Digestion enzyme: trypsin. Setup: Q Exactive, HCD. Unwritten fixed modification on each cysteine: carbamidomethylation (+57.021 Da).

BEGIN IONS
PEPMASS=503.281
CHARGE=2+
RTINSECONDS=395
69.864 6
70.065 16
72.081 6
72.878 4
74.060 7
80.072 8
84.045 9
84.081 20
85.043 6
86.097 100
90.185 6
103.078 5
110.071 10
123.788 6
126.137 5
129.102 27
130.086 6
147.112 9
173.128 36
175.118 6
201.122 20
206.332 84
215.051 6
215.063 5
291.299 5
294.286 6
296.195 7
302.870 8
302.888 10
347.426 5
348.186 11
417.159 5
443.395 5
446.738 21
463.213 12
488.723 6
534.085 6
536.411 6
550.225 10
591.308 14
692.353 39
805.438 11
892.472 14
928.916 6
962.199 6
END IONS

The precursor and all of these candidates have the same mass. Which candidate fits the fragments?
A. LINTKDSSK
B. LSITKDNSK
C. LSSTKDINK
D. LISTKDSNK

B, that is, LSITKDNSK.

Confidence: almost certain
Fragment matches: 86.097 (immonium L/I); 692.353 (y6); 173.128 (a2); 129.102 (y1-18); 446.738 (y8^2); 201.122 (b2); 84.081 (immonium K-17); 591.308 (y5); 892.472 (y8); 463.213 (y4); 348.186 (y3); 805.438 (y7); 147.112 (y1); 296.195 (b3-18); 74.060 (immonium T); 130.086 (y1-17)